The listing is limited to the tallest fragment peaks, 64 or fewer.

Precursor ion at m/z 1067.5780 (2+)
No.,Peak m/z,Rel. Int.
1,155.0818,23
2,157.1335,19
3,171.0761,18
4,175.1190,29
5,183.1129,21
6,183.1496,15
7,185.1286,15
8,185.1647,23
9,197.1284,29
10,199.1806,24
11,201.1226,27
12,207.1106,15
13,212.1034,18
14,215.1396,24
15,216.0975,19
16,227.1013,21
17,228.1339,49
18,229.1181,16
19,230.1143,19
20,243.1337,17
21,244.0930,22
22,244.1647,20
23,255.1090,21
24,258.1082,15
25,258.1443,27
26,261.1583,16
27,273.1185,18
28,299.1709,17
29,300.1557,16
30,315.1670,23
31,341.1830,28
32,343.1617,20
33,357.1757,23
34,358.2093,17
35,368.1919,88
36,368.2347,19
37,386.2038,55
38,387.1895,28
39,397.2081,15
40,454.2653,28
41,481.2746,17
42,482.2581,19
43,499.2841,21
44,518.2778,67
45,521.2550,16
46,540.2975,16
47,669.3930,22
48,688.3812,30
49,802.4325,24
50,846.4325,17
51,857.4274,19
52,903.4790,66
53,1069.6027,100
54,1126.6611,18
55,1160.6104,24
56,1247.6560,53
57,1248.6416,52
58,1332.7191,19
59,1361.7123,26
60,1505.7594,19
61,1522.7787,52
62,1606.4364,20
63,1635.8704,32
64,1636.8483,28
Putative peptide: LANSILFQSSGLTNGIIEEK
ID confidence: 99%
Modifications: none
Molecular formula: C94H156N24O32
Calculated monoisotopic mass: 2133.1317 Da
Precursor error: +4.5 ppm
Annotated peaks: 157.1335 is a2 | 185.1286 is b2 | 255.1090 is int. ANS-H2O | 258.1443 is y2-H2O | 273.1185 is int. ANS | 299.1709 is b3 | 315.1670 is int. NSI | 358.2093 is a4 | 368.1919 is b4-H2O | 386.2038 is b4 | 387.1895 is y3-H2O | 481.2746 is b5-H2O | 482.2581 is b5-NH3 | 499.2841 is b5 | 518.2778 is y4 | 688.3812 is y6 | 802.4325 is y7 | 903.4790 is y8 | 1160.6104 is y11 | 1247.6560 is y12 | 1332.7191 is b13 | 1505.7594 is y14-NH3 | 1522.7787 is y14 | 1635.8704 is y15

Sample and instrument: The origin of the sample is Homo sapiens. Sample details: strain: HEK-293; material: cells. The data were collected using HCD fragmentation.